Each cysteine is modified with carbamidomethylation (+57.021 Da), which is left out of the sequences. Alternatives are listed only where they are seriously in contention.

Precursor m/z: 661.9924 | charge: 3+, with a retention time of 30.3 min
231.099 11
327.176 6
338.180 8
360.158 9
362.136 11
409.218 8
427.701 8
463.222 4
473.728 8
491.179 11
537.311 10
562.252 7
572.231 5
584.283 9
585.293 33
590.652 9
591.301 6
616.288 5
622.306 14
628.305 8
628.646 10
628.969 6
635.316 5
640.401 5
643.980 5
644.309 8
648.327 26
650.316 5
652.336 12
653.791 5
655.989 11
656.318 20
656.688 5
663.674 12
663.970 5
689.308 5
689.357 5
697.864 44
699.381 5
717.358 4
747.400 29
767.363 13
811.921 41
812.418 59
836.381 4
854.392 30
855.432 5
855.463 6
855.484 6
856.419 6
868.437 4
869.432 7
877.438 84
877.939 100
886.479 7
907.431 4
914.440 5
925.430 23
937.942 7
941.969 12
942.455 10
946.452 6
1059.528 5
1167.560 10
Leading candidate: TEMEVVKELASDDKAYR, high, 99%
Modifications: none | Elemental formula: C84H138N22O31S | Precursor mass error: -3.3 ppm | Explained intensity: 79% | Bond coverage: 15 of 16 | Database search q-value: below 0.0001 | Measured neutral mass: 1982.955 Da
Explained peaks: 231.099 -> b2; 338.180 -> y2; 360.158 -> MEV internal; 362.136 -> b3; 409.218 -> y3; 427.701 -> y7++; 463.222 -> y8++; 473.728 -> b8++; 491.179 -> b4; 537.311 -> y4; 572.231 -> b5-H2O; 584.283 -> y10++; 585.293 -> y15+++; 628.305 -> y16+++; 635.316 -> y5-NH3; 648.327 -> y11++; 652.336 -> y5; 655.989 -> prec-H2O+++; 656.318 -> prec-NH3+++; 689.308 -> b6; 689.357 -> y12-NH3++; 697.864 -> y12++; 747.400 -> y13++; 767.363 -> y6; 811.921 -> y14++; 812.418 -> y14++ iso1; 836.381 -> y7-H2O; 854.392 -> y7; 868.437 -> y15-H2O++; 877.438 -> y15++; 877.939 -> y15++ iso1; 907.431 -> y8-H2O; 925.430 -> y8; 941.969 -> y16++; 946.452 -> b8; 1059.528 -> b9; 1167.560 -> y10

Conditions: The sample under study is from Flavobacterium sp. F52. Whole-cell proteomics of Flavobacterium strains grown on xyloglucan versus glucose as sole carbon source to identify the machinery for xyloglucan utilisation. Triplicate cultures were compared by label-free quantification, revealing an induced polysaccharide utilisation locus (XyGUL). Recorded for this sample: material: whole cells; medium: minimal A medium with glucose. Digest: trypsin. Data acquired on Orbitrap Fusion.